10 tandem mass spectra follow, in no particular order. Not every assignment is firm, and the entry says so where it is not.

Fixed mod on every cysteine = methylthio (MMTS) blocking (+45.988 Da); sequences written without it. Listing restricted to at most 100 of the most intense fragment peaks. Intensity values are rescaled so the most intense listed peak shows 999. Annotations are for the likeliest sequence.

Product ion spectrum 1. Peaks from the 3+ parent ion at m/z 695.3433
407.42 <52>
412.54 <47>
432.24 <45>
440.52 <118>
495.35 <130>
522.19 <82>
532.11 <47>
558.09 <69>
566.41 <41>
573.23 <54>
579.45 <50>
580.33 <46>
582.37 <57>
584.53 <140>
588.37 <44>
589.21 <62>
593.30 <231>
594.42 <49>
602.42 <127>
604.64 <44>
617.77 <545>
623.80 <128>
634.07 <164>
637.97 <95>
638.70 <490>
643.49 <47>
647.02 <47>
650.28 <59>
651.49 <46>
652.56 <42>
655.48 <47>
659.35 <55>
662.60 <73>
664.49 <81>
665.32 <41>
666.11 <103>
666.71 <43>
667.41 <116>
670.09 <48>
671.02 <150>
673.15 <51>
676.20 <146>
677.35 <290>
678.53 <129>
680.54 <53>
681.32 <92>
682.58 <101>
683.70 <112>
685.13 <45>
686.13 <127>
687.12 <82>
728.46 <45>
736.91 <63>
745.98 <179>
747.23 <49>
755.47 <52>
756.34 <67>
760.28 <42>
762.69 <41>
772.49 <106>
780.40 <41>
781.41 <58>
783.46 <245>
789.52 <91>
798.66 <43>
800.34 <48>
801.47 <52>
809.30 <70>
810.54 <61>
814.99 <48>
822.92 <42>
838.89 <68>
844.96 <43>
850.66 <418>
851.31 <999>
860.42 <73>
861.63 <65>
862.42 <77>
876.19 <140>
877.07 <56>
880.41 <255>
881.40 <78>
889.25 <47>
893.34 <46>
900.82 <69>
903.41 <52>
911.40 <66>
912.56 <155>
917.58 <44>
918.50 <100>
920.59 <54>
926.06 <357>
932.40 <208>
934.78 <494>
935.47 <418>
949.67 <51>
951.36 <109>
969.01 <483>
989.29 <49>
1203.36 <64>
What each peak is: nothing assigned
Leading candidate: unknown
Neutral mass: 2083.008 Da

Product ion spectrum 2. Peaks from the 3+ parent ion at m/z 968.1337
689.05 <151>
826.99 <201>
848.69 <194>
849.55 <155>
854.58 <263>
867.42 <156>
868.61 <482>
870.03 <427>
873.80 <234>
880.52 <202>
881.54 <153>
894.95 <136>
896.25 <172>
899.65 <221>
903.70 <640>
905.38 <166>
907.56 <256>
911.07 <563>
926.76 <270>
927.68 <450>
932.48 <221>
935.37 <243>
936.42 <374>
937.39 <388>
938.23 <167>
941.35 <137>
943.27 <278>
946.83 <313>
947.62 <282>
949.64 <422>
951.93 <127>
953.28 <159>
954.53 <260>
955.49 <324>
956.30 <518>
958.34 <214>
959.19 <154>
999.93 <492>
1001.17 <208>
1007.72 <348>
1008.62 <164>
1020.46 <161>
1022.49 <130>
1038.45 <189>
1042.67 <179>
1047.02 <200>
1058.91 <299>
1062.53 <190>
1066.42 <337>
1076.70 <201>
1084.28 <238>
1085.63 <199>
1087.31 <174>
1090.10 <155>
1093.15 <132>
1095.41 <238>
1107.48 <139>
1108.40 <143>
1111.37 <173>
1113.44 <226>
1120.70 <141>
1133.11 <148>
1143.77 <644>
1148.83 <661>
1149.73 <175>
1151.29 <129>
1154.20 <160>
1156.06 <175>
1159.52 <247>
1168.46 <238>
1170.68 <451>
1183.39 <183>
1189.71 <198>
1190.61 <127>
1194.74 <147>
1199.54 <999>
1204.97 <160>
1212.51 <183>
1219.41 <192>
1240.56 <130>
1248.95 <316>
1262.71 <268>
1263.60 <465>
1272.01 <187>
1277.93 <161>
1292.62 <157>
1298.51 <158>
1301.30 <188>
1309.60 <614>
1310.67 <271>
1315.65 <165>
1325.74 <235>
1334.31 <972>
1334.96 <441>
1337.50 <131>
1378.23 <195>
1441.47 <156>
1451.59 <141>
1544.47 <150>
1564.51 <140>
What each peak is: nothing assigned
Leading candidate: no reliable match
Neutral mass: 2901.379 Da

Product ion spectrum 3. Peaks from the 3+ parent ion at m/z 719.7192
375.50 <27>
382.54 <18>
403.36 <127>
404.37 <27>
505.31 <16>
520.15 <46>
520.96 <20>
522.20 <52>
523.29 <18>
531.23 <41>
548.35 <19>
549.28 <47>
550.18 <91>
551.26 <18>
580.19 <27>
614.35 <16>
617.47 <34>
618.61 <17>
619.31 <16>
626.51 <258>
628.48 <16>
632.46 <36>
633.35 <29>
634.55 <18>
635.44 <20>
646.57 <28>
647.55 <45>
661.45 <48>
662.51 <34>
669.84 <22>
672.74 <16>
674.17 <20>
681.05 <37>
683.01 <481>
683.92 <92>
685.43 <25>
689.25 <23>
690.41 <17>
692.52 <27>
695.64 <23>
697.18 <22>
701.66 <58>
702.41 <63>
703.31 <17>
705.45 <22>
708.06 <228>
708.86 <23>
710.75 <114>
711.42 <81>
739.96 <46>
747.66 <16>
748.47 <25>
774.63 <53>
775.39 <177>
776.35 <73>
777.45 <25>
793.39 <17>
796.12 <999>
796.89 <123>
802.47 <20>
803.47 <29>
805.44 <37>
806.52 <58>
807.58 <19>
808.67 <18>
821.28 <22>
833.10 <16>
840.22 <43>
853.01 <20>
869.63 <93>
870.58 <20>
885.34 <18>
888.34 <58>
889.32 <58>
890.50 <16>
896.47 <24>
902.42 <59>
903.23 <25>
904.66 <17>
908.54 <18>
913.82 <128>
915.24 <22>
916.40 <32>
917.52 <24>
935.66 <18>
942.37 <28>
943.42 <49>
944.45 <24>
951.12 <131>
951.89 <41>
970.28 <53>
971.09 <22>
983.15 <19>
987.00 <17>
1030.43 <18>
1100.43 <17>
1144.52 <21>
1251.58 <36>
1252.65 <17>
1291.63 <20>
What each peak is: 661.45 y5; 774.63 y6 +I; 1251.58 y10; 626.51 y10++; 683.01 y11++ +I; 796.12 y13++ +PE; 869.63 y14++ +F; 951.12 y15++ +Y; 805.44 b13++; 403.36 b3-NH3; 549.28 b4-H2O; 550.18 b4-NH3; 775.39 b6-H2O; 404.37 b3-NH3 13C; 551.26 b4-NH3 13C; 1252.65 y10 13C
Leading candidate: QQYFPEIPDHQIILFLR - 99%
Modified residues: none
Chemical formula: C103H153N25O26
Error: -2.8 ppm
Organism: Bemisia tabaci
Neutral mass: 2156.136 Da

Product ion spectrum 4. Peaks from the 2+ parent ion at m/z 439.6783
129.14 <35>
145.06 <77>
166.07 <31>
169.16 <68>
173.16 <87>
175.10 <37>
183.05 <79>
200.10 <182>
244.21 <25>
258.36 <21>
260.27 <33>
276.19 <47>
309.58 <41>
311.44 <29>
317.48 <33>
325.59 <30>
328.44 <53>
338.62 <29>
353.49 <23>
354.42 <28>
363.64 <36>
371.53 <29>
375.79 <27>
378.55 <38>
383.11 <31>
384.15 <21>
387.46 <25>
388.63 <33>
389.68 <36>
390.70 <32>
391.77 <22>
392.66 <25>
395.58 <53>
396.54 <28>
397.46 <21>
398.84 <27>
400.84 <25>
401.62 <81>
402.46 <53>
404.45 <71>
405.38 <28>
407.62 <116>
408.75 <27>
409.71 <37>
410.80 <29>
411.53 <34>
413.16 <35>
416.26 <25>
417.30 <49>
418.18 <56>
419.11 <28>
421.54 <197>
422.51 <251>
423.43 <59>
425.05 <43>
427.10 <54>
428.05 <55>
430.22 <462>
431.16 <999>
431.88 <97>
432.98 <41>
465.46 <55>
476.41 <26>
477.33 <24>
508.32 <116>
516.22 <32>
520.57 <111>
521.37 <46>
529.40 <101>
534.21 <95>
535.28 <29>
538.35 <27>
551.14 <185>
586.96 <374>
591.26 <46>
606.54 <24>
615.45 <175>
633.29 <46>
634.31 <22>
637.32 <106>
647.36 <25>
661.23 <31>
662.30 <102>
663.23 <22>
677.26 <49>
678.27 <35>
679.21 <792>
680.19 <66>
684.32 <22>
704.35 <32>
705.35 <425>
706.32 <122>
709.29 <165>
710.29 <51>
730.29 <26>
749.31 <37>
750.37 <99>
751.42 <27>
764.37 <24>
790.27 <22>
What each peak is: nothing assigned
Leading candidate: unassigned
Neutral mass: 877.342 Da

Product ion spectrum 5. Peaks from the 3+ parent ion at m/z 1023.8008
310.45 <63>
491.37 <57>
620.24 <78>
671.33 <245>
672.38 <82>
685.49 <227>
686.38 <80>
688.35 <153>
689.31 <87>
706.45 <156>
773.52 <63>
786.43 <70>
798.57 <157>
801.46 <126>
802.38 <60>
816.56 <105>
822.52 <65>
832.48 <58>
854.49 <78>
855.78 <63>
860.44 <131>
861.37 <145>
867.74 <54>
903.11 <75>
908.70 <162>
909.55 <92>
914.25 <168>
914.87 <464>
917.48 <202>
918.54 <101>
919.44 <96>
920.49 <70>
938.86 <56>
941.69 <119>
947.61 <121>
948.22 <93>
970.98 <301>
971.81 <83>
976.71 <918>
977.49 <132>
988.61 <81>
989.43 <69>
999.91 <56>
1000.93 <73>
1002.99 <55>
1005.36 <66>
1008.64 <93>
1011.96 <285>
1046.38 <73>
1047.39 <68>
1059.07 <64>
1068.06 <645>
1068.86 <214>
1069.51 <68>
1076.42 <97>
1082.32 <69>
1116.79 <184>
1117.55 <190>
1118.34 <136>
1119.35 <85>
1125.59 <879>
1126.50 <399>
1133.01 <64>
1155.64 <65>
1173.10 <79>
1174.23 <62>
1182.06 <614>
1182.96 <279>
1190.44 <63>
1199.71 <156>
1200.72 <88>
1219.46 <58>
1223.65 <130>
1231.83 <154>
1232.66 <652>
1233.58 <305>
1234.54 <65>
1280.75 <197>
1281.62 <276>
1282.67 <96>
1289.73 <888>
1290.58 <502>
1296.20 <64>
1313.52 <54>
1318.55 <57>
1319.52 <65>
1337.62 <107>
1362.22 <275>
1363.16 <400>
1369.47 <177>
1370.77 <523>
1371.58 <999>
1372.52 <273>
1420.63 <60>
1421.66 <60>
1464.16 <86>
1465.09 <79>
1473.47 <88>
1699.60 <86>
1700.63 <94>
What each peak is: nothing assigned
Leading candidate: unidentified
Neutral mass: 3068.381 Da

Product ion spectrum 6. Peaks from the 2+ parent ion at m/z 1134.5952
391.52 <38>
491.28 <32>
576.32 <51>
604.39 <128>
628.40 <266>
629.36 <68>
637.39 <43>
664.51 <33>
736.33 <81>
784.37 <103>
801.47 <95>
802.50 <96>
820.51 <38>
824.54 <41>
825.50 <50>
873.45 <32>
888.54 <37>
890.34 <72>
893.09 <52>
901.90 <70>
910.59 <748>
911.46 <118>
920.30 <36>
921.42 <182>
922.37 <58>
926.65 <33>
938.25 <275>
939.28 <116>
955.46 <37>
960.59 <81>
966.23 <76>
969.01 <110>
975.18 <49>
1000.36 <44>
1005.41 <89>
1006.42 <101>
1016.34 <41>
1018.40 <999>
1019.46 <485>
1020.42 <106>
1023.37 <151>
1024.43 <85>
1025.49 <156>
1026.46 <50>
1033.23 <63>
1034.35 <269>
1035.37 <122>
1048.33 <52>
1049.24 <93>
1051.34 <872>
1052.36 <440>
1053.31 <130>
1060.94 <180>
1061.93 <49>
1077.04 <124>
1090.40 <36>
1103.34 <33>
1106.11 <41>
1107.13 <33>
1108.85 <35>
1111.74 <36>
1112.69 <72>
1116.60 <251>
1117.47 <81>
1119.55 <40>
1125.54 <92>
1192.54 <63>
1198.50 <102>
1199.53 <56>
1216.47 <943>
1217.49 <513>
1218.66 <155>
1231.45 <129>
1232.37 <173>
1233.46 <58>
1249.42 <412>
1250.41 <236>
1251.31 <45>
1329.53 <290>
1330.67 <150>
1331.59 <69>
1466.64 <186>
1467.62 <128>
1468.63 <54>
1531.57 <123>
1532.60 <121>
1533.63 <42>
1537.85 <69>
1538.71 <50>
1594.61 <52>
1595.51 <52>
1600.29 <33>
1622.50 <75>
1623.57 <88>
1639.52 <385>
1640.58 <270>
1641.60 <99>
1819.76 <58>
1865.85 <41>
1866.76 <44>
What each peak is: nothing assigned
Leading candidate: no reliable match
Neutral mass: 2267.176 Da

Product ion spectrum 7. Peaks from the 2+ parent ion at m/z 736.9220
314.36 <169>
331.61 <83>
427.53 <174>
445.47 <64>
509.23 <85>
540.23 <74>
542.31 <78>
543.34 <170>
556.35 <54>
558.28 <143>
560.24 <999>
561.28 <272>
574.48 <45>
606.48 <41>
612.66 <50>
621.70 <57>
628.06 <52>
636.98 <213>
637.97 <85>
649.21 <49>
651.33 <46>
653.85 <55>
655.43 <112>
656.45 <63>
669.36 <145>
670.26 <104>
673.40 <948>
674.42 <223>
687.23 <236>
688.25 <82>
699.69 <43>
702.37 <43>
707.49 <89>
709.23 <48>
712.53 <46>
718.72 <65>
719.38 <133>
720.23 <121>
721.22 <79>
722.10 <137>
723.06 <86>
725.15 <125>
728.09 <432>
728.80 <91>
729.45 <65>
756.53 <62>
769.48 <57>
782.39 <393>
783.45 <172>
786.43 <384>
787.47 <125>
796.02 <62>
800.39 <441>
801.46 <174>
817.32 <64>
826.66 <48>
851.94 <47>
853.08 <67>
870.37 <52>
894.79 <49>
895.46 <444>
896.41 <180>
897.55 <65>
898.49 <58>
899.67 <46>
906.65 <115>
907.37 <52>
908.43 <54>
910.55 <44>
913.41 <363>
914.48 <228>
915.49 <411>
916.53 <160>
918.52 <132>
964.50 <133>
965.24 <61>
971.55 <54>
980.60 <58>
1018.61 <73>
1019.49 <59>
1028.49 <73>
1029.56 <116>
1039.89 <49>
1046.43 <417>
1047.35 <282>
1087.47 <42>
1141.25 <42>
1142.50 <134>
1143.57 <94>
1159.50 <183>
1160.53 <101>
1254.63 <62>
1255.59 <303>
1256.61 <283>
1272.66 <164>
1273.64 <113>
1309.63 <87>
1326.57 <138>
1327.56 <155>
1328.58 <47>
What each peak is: nothing assigned
Leading candidate: no reliable match
Neutral mass: 1471.829 Da

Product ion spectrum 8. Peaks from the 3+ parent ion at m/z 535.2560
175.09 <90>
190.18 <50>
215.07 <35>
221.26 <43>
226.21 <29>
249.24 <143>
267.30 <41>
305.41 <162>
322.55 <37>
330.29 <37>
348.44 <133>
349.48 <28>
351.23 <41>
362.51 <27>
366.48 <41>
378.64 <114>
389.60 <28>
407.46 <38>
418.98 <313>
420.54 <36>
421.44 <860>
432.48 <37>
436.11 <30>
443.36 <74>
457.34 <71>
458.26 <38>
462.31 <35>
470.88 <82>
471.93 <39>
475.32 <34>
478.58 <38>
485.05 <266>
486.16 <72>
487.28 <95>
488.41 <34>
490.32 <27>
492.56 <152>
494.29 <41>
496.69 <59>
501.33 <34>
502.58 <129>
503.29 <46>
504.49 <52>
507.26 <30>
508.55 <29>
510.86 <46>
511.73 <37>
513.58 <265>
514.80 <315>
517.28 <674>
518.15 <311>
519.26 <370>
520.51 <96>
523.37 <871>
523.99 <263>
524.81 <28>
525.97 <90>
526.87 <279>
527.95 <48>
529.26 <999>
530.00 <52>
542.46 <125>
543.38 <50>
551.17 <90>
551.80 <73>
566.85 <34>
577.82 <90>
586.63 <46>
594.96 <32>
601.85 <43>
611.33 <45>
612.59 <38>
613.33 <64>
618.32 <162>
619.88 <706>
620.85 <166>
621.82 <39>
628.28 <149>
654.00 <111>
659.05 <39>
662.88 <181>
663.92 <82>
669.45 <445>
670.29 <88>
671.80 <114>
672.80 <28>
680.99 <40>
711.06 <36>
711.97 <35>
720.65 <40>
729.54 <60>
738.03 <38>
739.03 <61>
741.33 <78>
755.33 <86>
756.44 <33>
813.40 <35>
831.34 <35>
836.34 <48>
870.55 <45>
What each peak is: 618.32 y5; 755.33 y6 +H; 378.64 y6++; 487.28 y8++ +SM; 551.17 y9++ +Q; 619.88 y10++ +H; 669.45 y11++ +V; 492.56 y12+++ +H; 503.29 b4; 542.46 y9-H2O++; 249.24 b2-H2O; 577.82 b9-H2O++; 671.80 b11-H2O++; 529.26 precursor-H2O+++; 756.44 y6 13C
Leading candidate: EHVHQSMHWSTPK - 90%
Modified residues: none
Chemical formula: C70H102N22O20S
Error: +6.2 ppm
Organism: Bemisia tabaci
Neutral mass: 1602.746 Da

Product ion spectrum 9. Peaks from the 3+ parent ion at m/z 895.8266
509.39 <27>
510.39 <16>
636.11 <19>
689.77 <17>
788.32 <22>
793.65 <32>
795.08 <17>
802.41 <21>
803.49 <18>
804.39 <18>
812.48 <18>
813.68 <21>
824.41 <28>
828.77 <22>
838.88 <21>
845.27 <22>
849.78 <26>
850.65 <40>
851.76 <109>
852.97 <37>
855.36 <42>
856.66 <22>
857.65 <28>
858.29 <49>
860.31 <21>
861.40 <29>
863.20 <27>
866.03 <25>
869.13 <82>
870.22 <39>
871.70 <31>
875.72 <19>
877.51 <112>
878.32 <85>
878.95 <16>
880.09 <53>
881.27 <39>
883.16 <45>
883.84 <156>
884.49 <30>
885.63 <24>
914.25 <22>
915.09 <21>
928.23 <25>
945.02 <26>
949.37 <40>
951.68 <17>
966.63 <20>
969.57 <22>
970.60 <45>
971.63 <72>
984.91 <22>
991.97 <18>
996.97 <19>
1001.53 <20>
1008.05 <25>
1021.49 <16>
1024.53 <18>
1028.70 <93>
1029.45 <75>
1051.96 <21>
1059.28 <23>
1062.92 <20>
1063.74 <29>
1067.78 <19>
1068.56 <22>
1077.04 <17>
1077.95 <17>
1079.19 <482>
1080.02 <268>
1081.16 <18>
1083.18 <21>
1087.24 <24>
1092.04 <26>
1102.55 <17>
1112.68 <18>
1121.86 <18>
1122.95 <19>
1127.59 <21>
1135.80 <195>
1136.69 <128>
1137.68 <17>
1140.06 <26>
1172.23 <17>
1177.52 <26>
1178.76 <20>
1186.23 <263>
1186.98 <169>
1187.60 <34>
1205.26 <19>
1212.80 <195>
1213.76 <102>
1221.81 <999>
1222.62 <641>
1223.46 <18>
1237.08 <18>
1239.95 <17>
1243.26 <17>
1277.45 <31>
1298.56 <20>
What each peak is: nothing assigned
Leading candidate: unidentified
Neutral mass: 2684.458 Da

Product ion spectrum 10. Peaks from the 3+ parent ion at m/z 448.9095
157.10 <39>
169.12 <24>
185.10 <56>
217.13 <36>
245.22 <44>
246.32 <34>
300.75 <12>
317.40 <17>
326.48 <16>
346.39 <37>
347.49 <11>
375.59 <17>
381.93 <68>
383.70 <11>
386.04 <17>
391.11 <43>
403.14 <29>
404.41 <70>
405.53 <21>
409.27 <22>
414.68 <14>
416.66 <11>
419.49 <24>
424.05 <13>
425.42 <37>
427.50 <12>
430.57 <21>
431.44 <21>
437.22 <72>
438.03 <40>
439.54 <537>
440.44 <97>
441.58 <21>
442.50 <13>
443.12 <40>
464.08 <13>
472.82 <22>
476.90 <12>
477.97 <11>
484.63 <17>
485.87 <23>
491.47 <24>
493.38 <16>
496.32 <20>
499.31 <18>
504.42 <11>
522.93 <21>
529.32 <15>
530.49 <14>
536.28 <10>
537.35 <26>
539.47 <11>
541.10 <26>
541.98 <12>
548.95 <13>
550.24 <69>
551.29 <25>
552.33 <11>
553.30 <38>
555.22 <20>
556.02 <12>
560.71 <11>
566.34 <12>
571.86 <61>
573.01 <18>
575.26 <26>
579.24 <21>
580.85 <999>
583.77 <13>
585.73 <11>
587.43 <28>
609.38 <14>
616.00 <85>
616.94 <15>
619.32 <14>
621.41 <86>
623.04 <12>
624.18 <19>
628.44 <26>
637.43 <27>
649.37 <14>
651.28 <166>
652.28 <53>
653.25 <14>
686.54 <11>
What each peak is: 575.26 y5; 580.85 y10++; 185.10 b2 +AL
Leading candidate: ALSEQLKEAEAR - 90%
Modified residues: none
Chemical formula: C56H97N17O21
Error: +1.6 ppm
Organism: Bemisia tabaci
Neutral mass: 1343.707 Da

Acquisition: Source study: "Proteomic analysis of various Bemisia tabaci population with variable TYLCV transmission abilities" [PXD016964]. Taxon: Bemisia tabaci. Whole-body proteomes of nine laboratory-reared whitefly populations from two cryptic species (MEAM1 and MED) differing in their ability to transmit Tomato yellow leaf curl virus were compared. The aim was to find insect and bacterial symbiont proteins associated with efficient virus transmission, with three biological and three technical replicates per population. Sample conditions: material: whole adult insects; medium: cotton seedlings. The proteins had been digested by trypsin. Measurements were performed with LTQ Orbitrap Velos as the instrument. Fragment masses are of low resolution, good to about 0.5 m/z.